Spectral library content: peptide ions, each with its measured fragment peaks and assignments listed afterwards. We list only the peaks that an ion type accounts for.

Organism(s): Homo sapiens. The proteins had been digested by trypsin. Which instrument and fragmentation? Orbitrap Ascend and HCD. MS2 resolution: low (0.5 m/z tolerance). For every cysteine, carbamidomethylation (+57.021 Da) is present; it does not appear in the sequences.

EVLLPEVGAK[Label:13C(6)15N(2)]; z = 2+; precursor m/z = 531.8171
137.1	5	y1-H2O
201.1	26	a2
229.1	11	b2
283.1	9	y3
304.7	9	y6^2+
324.1	9	b3-H2O
342.2	8	b3
382.2	13	y4
608.4	100	y6
721.5	18	y7
834.6	23	y8
Confidence in the match: confident, 99%

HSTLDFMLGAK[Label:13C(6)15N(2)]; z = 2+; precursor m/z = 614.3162
137.1	58	y1-H2O
155.1	35	y1
207.1	41	b2-H2O
225.1	48	b2
283.2	49	y3
396.3	41	y4
605.3	91	precursor-H2O^2+
674.3	39	y6
1003.6	61	y9
1090.6	100	y10
Confidence in the match: confident, 99%

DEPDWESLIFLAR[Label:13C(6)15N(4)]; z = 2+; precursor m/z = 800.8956
159.1	28	immonium W
185.1	51	y1
217.0	24	a2
227.0	13	b2-H2O
369.2	19	y3
516.3	45	y4
615.3	14	a5
621.4	20	y10-H2O^2+
629.5	73	y5
678.8	66	y11^2+
742.6	37	y6
792.0	17	precursor-H2O^2+
829.6	99	y7
958.6	100	y8
1144.6	70	y9
1241.7	27	y10-H2O
1259.6	67	y10
1356.7	36	y11
Confidence in the match: confident, 99%

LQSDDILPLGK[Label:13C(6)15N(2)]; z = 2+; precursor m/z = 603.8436
155.1	6	y1
212.1	16	y2
214.1	7	a2
225.1	13	b2-NH3
242.1	23	b2
268.2	6	y5^2+
325.2	6	y3
422.3	100	y4
535.4	15	y5
538.3	10	y10-H2O^2+
542.3	8	b5-NH3
648.5	6	y6
763.5	7	y7
878.5	10	y8
965.6	73	y9
977.5	6	b9-H2O
1076.6	10	y10-NH3
Confidence in the match: confident, 99%